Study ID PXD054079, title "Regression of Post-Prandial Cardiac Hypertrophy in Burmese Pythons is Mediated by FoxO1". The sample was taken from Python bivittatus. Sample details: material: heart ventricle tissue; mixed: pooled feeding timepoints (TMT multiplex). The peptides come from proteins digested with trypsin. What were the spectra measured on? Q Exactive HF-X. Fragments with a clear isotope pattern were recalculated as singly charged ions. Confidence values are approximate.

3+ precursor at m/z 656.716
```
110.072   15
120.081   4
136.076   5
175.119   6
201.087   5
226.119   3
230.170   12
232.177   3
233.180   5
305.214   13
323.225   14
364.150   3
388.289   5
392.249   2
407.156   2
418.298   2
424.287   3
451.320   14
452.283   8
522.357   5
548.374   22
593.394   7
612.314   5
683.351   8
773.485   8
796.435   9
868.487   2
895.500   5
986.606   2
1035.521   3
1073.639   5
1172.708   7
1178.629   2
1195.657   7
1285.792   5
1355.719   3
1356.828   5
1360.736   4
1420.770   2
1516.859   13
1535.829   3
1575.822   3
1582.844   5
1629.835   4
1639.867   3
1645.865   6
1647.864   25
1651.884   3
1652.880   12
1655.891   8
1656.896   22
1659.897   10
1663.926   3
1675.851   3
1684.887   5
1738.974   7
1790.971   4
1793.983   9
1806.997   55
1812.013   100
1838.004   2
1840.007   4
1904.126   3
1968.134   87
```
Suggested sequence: [TMTpro]-FC[Carbamidomethyl]AIVSGRPQPK[TMTpro]
Probability correct: 0.99
Alternatives: n/a
Calculated mass: 1967.1272 Da
Bond coverage: 9 of 11
Taxon: Python bivittatus
Observed mass: 1967.126 Da
Stretches of unproven order: G7-R8, P9-Q10
Labelled peaks:
```
110.072   15 none
120.081   4 F immonium
136.076   5 none
175.119   6 none
201.087   5 none
226.119   3 none
230.170   12 none
232.177   3 none
233.180   5 none
305.214   13 intact tag
323.225   14 none
364.150   3 none
388.289   5 none
392.249   2 none
407.156   2 none
418.298   2 none
424.287   3 a(1)
451.320   14 y(1)
452.283   8 b(1)
522.357   5 none
548.374   22 y(2)
593.394   7 none
612.314   5 b(2)
683.351   8 b(3)
773.485   8 y(4)
796.435   9 b(4)
868.487   2 none
895.500   5 b(5)
986.606   2 y(6)
1035.521   3 none
1073.639   5 y(7)
1172.708   7 y(8)
1178.629   2 b(8)-17
1195.657   7 b(8)
1285.792   5 y(9)
1355.719   3 none
1356.828   5 y(10)
1360.736   4 none
1420.770   2 b(10)
1516.859   13 y(11)
1535.829   3 none
1575.822   3 none
1582.844   5 none
1629.835   4 none
1639.867   3 none
1645.865   6 none
1647.864   25 none
1651.884   3 none
1652.880   12 none
1655.891   8 none
1656.896   22 none
1659.897   10 none
1663.926   3 none
1675.851   3 none
1684.887   5 none
1738.974   7 none
1790.971   4 none
1793.983   9 none
1806.997   55 none
1812.013   100 none
1838.004   2 none
1840.007   4 none
1904.126   3 none
1968.134   87 p
```